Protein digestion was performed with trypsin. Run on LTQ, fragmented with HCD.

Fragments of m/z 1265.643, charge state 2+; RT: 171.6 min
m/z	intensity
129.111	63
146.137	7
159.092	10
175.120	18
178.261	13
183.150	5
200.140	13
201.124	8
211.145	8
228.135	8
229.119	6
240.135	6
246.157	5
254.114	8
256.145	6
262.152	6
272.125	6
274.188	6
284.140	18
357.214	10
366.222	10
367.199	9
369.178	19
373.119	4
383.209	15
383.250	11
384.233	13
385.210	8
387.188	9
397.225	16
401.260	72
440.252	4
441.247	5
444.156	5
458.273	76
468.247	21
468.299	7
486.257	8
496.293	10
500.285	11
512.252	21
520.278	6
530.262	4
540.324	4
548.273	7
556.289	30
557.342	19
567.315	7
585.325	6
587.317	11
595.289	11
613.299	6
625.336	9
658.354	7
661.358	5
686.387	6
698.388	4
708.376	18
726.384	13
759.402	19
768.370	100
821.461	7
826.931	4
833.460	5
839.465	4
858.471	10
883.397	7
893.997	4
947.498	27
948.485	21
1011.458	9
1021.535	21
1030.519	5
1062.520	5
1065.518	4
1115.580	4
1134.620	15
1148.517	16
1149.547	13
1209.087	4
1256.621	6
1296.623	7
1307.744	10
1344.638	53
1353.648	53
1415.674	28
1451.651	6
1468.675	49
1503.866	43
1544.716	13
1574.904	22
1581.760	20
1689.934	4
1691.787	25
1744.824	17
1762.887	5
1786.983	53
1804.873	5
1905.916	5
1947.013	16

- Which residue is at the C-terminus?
  Arginine (R)

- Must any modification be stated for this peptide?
  No.

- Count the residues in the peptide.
  21 residues.

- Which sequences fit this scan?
  LPWVETIFEAPVHKDPDFYAR
P(correct): 99%
Alternative assignments: nothing close

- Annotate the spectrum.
  768.370,y6
556.289,y4
512.252,int(PWVE)
708.376,b6-H2O
175.120,y1
397.225,b3
383.209,int(PWV)
726.384,b6
159.092,immonium W
496.293,b4
625.336,b5
211.145,b2
821.461,b7-H2O
883.397,y7
468.299,a4
613.299,int(PWVET)
183.150,a2
246.157,y2
839.465,b7
1115.580,b9
698.388,a6

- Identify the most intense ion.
  Peak at m/z 768.370, assigned y6: the last 6 residues (PDFYAR), charge 1+.

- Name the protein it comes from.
  CENP-V/GFA domain-containing protein (GGE46_002344, A0A7W6ZHM1), residues 114 to 134.